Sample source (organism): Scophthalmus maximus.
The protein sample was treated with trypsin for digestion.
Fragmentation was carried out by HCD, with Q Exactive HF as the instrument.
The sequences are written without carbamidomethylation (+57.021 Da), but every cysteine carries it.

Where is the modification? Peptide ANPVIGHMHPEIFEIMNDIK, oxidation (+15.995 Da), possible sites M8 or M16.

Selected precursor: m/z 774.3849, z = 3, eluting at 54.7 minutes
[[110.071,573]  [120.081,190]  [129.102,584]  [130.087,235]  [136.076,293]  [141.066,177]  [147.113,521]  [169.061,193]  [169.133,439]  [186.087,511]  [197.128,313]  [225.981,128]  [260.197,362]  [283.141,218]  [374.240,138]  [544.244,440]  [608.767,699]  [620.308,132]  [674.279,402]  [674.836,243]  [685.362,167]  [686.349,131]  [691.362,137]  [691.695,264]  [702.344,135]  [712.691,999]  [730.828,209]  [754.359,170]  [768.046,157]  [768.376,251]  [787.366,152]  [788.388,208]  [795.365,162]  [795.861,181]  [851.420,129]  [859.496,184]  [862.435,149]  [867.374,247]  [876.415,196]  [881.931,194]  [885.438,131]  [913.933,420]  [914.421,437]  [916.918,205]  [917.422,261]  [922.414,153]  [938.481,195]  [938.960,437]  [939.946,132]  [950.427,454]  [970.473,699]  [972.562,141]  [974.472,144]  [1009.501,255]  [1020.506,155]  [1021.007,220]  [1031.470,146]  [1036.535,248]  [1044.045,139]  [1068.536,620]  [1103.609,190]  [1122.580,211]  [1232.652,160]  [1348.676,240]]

M8 is the modified position, so the peptide reads ANPVIGHM(ox)HPEIFEIMNDIK. A modification at M8 accounts for y(8) at 1009.501, y(9) at 1122.580 and y(11) at 1348.676, whereas one at M16 does not.

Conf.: 98%
Ions assigned:
712.69 → y(18)^3
970.47 → y(16)^2
1068.54 → y(18)^2
129.10 → y(1)-H2O
110.07 → Imm-H
147.11 → y(1)
186.09 → b(2)
913.93 → y(15)^2
260.20 → y(2)
1009.50 → y(8)
768.38 → parent-H2O^3
1036.54 → y(18)-CH4SO^2
1348.68 → y(11)
130.09 → y(1)-NH3
283.14 → b(3)
1122.58 → y(9)
876.42 → y(14)-H2O^2
938.48 → y(16)-CH4SO^2
881.93 → y(15)-CH4SO^2
169.06 → b(2)-NH3
120.08 → Imm-F
862.44 → y(7)
1031.47 → b(18)^2
620.31 → y(5)
851.42 → b(15)^2